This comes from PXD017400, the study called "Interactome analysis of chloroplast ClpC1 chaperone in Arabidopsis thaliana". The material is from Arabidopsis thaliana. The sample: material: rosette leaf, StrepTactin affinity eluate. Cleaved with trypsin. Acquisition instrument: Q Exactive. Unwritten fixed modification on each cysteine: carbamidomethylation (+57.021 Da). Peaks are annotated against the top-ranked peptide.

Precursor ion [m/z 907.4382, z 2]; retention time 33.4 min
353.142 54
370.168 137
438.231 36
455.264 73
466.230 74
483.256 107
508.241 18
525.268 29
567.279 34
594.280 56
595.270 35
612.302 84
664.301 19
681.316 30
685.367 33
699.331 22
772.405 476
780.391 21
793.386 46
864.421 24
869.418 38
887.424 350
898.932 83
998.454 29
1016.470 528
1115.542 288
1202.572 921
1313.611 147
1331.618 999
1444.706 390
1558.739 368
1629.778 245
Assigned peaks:
- y5, 685.367
- y6 +S, 772.405
- y7 +N[Deamidated], 887.424
- y8 +E, 1016.470
- y9 +V, 1115.542
- y10 +S, 1202.572
- y11 +E, 1331.618
- y12 +L, 1444.706
- y13 +N, 1558.739
- y14 +A, 1629.778
- b4, 370.168
- b5 +L, 483.256
- b6 +E, 612.302
- b7 +S, 699.331
- y7-H2O, 869.418
- y8-H2O, 998.454
- y11-H2O, 1313.611
- b4-NH3, 353.142
- b5-NH3, 466.230
- b6-H2O, 594.280
- b6-NH3, 595.270
- b7-H2O, 681.316
- b8-H2O, 780.391
- a5, 455.264
- p-NH3++, 898.932
- int(PANLE), 525.268
Possible sequences:
  SPANLESVEN[Deamidated]SSFYLR (0.99)
Chemical formula: C79H120N20O29
Calculated mass: 1812.8530 Da
Matched intensity: 97%
Bond coverage: 10 of 15
Precursor neutral mass: 1812.862 Da
Order not shown by the fragments: S1-P2, S12-R16